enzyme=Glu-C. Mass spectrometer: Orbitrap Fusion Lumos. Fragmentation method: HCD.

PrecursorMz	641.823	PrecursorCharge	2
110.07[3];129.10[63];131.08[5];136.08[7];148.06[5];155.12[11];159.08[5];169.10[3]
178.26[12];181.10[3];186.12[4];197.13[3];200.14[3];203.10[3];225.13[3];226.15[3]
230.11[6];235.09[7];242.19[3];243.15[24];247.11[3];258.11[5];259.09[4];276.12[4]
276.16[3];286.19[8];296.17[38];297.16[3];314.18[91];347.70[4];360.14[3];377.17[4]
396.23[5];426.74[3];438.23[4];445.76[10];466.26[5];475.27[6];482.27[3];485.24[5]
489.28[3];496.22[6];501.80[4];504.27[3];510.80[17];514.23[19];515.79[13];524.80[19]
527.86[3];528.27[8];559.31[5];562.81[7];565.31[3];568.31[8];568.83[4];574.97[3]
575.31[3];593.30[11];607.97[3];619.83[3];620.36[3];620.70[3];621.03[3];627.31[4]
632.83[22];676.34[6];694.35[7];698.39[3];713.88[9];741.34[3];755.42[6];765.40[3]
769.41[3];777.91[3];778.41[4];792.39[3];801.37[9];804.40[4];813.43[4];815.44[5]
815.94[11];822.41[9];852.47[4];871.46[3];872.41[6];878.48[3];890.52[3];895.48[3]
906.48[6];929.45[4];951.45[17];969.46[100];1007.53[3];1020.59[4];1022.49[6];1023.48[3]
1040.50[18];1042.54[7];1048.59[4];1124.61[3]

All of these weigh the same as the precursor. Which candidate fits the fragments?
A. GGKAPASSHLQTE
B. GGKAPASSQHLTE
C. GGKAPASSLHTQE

Answer: C

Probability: 0.99
Labelled peaks: 110.07 imm. H; 131.08 internal-AS-CO; 148.06 y1; 159.08 internal-AS; 169.10 internal-AP; 186.12 internal-GK; 200.14 internal-KA; 225.13 b3-H2O; 230.11 internal-TQ; 243.15 b3; 258.11 y2-H2O; 259.09 y2-NH3; 276.12 y2; 286.19 a4; 296.17 b4-H2O; 297.16 b4-NH3; 314.18 b4; 360.14 y3-NH3; 377.17 y3; 482.27 b6; 485.24 y9++; 496.22 y4-H2O; 504.27 b11++; 514.23 y4; 593.30 internal-PASSLH; 627.31 y5; 801.37 y7; 872.41 y8; 878.48 a10; 906.48 b10; 951.45 y9-H2O; 969.46 y9; 1007.53 b11; 1022.49 y10-H2O; 1023.48 y10-NH3; 1040.50 y10